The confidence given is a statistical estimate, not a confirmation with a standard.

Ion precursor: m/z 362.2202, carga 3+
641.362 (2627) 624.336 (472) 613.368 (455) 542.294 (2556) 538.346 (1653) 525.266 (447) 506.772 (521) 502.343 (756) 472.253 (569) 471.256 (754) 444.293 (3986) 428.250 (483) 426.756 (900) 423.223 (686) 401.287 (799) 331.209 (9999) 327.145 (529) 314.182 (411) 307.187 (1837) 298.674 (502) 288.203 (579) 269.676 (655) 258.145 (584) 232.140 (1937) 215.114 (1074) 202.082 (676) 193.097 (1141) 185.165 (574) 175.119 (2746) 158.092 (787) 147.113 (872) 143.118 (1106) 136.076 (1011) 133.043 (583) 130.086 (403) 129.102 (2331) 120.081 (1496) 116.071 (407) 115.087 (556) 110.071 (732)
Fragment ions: 175.119 [y1 +R], 232.140 [y2 +G], 331.209 [y3 +V], 444.293 [y4 +I], 428.250 [b4], 542.294 [b5 +N], 641.362 [b6 +V], 158.092 [y1-17], 215.114 [y2-17], 314.182 [y3-17], 525.266 [b5-17], 624.336 [b6-17], 143.118 [a2], 613.368 [a6], 258.145 [int(KE)], 471.256 [int(KENV)]
Interpretation: GLKENVIVGR [secure, 99%]
Modifications: none
Intensity explained: 59%
Bonds covered: 6 of 9
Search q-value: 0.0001
Neutral mass: 1083.639 Da
Order taken from the database: G1-E4

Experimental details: The sample was digested using trypsin. MS/MS on Orbitrap Exploris 480, fragmentation by HCD.